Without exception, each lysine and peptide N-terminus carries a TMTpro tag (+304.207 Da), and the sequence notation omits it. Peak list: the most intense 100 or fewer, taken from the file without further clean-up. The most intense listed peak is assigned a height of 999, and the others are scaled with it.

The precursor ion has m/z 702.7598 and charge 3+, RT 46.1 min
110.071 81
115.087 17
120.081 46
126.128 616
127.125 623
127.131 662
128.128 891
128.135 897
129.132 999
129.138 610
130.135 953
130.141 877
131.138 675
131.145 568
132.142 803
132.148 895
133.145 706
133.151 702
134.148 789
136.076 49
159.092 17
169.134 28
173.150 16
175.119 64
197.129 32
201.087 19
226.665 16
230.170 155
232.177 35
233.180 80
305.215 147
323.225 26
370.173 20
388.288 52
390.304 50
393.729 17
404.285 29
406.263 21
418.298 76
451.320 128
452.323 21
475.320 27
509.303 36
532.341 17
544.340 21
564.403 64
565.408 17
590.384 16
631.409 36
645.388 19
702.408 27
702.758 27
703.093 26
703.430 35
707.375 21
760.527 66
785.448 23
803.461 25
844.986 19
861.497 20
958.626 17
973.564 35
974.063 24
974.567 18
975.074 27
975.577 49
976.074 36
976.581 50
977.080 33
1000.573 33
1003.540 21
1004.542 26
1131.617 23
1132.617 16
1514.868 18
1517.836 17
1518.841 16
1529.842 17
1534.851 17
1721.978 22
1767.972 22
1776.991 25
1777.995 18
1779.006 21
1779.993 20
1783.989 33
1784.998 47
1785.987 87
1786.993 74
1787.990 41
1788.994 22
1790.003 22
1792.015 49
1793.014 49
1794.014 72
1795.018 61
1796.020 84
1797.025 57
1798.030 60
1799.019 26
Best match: IGGVTERMPTPVIK (very strong)
Modifications: only the fixed ones; Theoretical neutral mass: 2105.2528 Da; Mass error: +2.3 ppm; Matched intensity: 85%; From protein: Fumarate hydratase, mitochondrial (FH, P07954); Residues: 81-94; Species: Homo sapiens; Order not fixed by the main ion series: T5-E6, P9-T10, P11-V12
Ions assigned:
126.128	reporter
127.125	reporter
127.131	reporter
128.128	reporter
128.135	reporter
129.132	reporter
129.138	reporter
130.135	reporter
130.141	reporter
131.138	reporter
131.145	reporter
132.142	reporter
132.148	reporter
133.145	reporter
133.151	reporter
134.148	reporter
305.215	whole tag
390.304	a1
418.298	b1
451.320	y1
452.323	y1 13C
475.320	b2
509.303	b7²⁺
532.341	b3
564.403	y2
565.408	y2 13C
631.409	b4
702.758	prec³⁺
703.093	prec³⁺ 13C
703.430	prec³⁺ 13C2
760.527	y4
844.986	y13²⁺
861.497	b6
958.626	y6
1000.573	b7-NH3
1131.617	b8-NH3
1132.617	b8-NH3 13C

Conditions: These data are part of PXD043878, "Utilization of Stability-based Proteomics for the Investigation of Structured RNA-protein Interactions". Biological source: Homo sapiens. Sample details: strain: LNCaP; material: nuclear lysate. Digested with trypsin. Fragmentation was carried out by HCD, with Orbitrap Exploris 480 as the instrument.